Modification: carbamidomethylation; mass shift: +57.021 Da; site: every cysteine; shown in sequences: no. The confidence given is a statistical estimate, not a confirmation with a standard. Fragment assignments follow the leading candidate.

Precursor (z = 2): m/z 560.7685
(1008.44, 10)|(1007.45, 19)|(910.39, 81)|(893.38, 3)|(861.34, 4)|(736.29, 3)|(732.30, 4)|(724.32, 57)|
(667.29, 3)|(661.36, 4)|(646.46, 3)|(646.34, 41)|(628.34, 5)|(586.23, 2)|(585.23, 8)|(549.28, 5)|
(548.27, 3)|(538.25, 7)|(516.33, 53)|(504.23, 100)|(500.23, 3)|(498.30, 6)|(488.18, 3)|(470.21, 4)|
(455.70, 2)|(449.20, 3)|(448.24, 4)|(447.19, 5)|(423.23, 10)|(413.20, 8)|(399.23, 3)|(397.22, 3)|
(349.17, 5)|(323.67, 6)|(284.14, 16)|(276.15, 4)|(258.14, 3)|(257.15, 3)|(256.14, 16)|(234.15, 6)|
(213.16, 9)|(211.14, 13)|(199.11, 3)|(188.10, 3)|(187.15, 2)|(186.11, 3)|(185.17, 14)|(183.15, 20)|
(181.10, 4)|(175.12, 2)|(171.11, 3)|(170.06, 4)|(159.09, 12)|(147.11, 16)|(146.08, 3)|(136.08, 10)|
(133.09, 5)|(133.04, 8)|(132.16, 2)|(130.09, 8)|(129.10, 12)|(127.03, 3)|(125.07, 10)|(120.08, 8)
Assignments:
120.08: imm(F)
129.10: y1-H2O+
130.09: y1-NH3+
147.11: y1+
159.09: imm(W)
183.15: a2+
211.14: b2+
256.14: int(PW-CO)
258.14: y2-H2O+
276.15: y2+
284.14: int(PW)
397.22: b3+
423.23: y3+
447.19: y7-NH3++
455.70: y7++
470.21: int(PWGE)
504.23: y8++
538.25: y4+
585.23: int(PWGED)
667.29: y5+
724.32: y6+
732.30: int(PWGEDF)
910.39: y7+
1007.45: y8+
Candidate peptides:
1) LPWGEDFEK, probability 0.99
Formula: C53H73N11O16
Error: -1.1 ppm
Backbone bonds with an ion: 8 of 8
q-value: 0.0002
Protein match: Dipeptidyl peptidase 3 (AO090023000980, Q2UG48)
Protein positions: 359-367
Precursor neutral mass: 1119.522 Da
Residues the ladder does not order: none

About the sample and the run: The study covers Lathyrus oleraceus and Aspergillus oryzae RIB40. Sample conditions: material: aqueous extract of colonized pea; time: 7 days; medium: whole yellow pea (solid-state fermentation). The protease here was trypsin. Spectra were acquired on Orbitrap Exploris 480.